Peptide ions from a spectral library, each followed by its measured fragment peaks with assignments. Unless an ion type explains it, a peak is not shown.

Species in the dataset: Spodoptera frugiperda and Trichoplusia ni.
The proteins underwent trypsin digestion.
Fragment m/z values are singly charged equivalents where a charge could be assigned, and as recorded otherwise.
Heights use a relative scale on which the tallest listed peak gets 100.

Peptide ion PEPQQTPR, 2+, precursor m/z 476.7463
(175.120 1)(y1)  (198.124 1)(PQ-28 internal)  (199.108 21)(a2)  (226.119 4)(PQ internal)  (227.103 12)(b2)
(255.146 2)(y2-17)  (272.172 4)(y2)  (306.168 1)(y5-18^2)  (354.178 2)(PQQ internal)  (373.220 3)(y3)
(455.225 2)(PQQT internal)  (484.250 1)(y4-17)  (501.279 10)(y4)  (612.310 3)(y5-17)  (629.338 9)(y5)
(708.380 1)(y6-18)  (709.362 6)(y6-17)  (726.390 100)(y6)  (837.420 2)(y7-18)  (855.435 6)(y7)
Posterior probability: 0.99

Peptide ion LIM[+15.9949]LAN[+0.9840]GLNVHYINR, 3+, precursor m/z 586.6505
(199.181 54)(a2)  (227.176 33)(b2)  (233.131 12)(IM[+15.9949]-28 internal)  (261.127 15)(IM[+15.9949] internal)  (374.215 27)(b3)
(402.245 12)(y3)  (565.308 39)(y4)  (684.352 11)(y12-17^2)  (692.872 15)(y12^2)  (702.368 44)(y5)
(915.474 14)(y7)  (1085.591 25)(y9)  (1200.614 100)(y10)  (1271.646 54)(y11)
Posterior probability: 0.99